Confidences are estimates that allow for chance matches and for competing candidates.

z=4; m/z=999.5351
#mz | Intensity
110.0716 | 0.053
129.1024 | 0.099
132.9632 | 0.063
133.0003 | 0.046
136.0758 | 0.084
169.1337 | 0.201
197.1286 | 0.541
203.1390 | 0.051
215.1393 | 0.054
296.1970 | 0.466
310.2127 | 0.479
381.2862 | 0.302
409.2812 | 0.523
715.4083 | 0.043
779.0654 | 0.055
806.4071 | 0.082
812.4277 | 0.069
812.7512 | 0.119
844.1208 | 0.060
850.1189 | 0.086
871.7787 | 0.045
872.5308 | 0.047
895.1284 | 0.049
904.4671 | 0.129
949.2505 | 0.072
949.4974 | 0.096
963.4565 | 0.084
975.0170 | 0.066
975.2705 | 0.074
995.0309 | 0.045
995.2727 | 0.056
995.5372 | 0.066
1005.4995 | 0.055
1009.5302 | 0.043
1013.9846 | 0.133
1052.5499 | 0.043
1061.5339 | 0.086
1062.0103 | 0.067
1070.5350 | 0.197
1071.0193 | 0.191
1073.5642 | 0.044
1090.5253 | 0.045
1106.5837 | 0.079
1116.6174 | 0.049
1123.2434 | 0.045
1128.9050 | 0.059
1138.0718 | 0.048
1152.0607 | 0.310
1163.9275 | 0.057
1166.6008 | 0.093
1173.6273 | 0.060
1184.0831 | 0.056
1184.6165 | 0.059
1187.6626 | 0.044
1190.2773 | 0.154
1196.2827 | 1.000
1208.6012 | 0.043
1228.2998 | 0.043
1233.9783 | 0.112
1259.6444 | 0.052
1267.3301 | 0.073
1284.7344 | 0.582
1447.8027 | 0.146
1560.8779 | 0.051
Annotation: immonium H (110.0716), immonium Y (136.0758), a2+ (169.1337), b2+ (197.1286), y2+ (203.1390), internal TL (215.1393), b3+ (296.1970), internal PVL (310.2127), a4+ (381.2862), b4+ (409.2812), b23+++ (850.1189), b24+++ (904.4671), prec-H2O++++ (995.0309), prec-NH3++++ (995.2727), y29+++ (1106.5837), y31+++ (1163.9275), y32+++ (1196.2827), y33+++ (1233.9783), y12+ (1284.7344), y13+ (1447.8027), y14+ (1560.8779)
Possible peptides:
  VPVLPGDTPESLHARIQEQEHTLYPAMIARVLETLA (confidence 90%)
Formula: C178H288N48O54S; Theoretical neutral mass: 3994.0986 Da; Precursor mass error: +3.2 ppm; Bonds covered: 9 of 35; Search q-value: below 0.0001; Source protein: Phosphoribosylglycinamide formyltransferase (purN, B2URM1); Position in protein: 160-195; Species: Akkermansia muciniphila

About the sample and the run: Species sampled: Akkermansia muciniphila ATCC BAA-835. Conditions of this sample: strain: MucT (ATCC BAA-835); material: cells; medium: basal medium; treatment: vehicle control; time: 21 h. Proteins were cut into peptides with trypsin. The mass spectrometer used was Orbitrap Exploris 480, with HCD as the fragmentation method.